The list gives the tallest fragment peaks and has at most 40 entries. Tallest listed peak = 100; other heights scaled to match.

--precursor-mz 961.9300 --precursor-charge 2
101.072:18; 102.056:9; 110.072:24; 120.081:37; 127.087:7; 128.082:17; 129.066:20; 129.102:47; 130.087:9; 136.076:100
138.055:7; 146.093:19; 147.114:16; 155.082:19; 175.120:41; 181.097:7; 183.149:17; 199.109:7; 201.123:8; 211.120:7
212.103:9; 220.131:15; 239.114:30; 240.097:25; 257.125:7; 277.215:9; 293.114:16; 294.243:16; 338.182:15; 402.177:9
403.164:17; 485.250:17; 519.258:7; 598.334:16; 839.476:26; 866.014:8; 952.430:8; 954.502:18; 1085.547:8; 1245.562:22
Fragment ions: {"101.072": "a1", "102.056": "imm. E", "120.081": "imm. F", "136.076": "imm. Y", "175.120": "y1", "239.114": "b2-H2O", "240.097": "b2-NH3", "257.125": "b2", "293.114": "internal YE", "338.182": "y2", "402.177": "b3-H2O", "403.164": "b3-NH3", "485.250": "y3", "598.334": "y4", "839.476": "y6", "952.430": "precursor-H2O++", "954.502": "y7", "1085.547": "y8", "1245.562": "y9"}
Ranked matches: {"QQYEQC(+57.02)MDLQLFYR isolated at M+1": 0.85, "other": 0.15}
Modified residues: carbamidomethylation on C6; Calculated monoisotopic mass: 1920.8499 Da; Intensity explained: 60%; Source protein: Spectrin alpha chain, non-erythrocytic 1 (SPTAN1, Q13813); Residues: 461-474

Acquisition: The specimen is from Homo sapiens. Sample details: material: peripheral blood mononuclear cells; treatment: inflammatory stimulation plus dexamethasone; extract: nuclear proteins; method: Q Exactive LC-MS/MS. The protease used was trypsin. Fragmentation technique: HCD.